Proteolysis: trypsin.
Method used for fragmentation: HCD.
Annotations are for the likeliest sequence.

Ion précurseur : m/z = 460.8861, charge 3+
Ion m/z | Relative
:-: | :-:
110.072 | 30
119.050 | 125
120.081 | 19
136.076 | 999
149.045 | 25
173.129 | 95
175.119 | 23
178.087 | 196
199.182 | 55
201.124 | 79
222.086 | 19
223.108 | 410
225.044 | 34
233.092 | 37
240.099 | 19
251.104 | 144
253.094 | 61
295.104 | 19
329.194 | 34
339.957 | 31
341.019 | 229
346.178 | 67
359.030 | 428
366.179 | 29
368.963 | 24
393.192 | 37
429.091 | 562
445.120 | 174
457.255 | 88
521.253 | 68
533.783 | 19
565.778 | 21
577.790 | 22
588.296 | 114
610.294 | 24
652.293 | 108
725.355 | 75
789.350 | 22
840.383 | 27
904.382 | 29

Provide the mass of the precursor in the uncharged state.
1379.636 Da, found by subtracting 1.00728 from the m/z and multiplying the difference by 3.

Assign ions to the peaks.
110.072 imm. H | 136.076 imm. Y | 173.129 int(SL-CO) | 175.119 y1 | 201.124 int(SL) | 223.108 a2 | 233.092 b2-H2O | 251.104 b2 | 253.094 int(DH) | 329.194 y3-CH4SO | 346.178 b3-H2O | 366.179 int(LDH) | 393.192 y3 | 457.255 y4-CH4SO | 521.253 y4 | 565.778 y9++ | 588.296 y5-CH4SO | 652.293 y5 | 725.355 y6-CH4SO | 789.350 y6 | 840.383 y7-CH4SO | 904.382 y7

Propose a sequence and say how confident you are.
YSLLDHMQAM(ox)R
Reliability: almost certain

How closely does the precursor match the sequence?
Against the calculated m/z of 460.8848, the error is +2.8 ppm.